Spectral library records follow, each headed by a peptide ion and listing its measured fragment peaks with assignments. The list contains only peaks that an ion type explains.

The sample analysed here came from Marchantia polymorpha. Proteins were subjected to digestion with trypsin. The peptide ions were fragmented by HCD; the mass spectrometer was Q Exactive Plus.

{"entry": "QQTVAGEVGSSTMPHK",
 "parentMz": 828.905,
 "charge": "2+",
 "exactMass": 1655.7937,
 "mz_values": [101.071, 129.065, 129.102, 130.086, 147.112, 235.118, 239.113, 240.097, 257.123, 284.170, 340.160, 341.144, 358.170, 363.211, 381.224, 439.228, 440.212, 510.264, 511.250, 755.854, 787.366, 819.896, 820.398, 844.398, 943.463, 1072.501, 1129.526, 1200.562, 1299.613],
 "intensity_values": [144, 94, 133, 65, 155, 204, 195, 283, 432, 95, 206, 450, 145, 97, 864, 199, 424, 77, 247, 84, 93, 907, 1000, 535, 353, 93, 722, 830, 174],
 "ann": ["a1", "internal AG", "y1-H2O", "y1-NH3", "y1", "internal PH", "b2-H2O", "b2-NH3", "b2", "y2", "b3-H2O", "b3-NH3", "b3", "y3-H2O", "y3", "b4-H2O", "b4-NH3", "b5-H2O", "b5-NH3", "b15++", "y7", "prec-H2O++", "prec-NH3++", "y8", "y9", "y10", "y11", "y12", "y13"]}
Probability: 0.99